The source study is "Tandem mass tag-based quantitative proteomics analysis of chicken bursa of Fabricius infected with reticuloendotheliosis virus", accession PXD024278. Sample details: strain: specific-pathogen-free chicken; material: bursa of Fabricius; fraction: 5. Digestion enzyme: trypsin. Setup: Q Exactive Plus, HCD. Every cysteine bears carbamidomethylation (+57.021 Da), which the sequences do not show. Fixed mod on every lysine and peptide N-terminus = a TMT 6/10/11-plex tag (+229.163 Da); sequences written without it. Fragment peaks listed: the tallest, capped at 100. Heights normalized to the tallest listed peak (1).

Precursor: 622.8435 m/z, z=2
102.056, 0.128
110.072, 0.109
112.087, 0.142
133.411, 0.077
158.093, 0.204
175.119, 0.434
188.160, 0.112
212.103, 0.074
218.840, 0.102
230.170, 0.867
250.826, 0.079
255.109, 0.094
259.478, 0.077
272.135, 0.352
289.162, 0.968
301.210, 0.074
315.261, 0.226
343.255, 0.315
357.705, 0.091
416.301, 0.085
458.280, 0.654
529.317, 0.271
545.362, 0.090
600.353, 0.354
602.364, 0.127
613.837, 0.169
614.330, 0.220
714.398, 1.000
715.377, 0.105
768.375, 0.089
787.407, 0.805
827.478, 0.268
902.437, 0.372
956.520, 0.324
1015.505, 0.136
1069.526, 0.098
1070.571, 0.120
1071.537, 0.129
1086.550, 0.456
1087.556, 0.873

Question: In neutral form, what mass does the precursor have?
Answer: Neutral mass: 1243.672 Da; formula: (m/z − 1.00728) × 2.

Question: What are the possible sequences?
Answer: IN(+0.98)AANIENR
Certainty: confident, 99%

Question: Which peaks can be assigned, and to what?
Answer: E immonium at 102.056, R-NH3 immonium at 112.087, y1-NH3 at 158.093, y1 at 175.119, cleaved tag at 230.170, y2-NH3 at 272.135, y2 at 289.162, a1 at 315.261, b1 at 343.255, b2 at 458.280, b3 at 529.317, b4 at 600.353, parent-H2O++ at 613.837, parent-NH3++ at 614.330, b5 at 714.398, y7 at 787.407, b6 at 827.478, y8 at 902.437, b7 at 956.520, b8 at 1070.571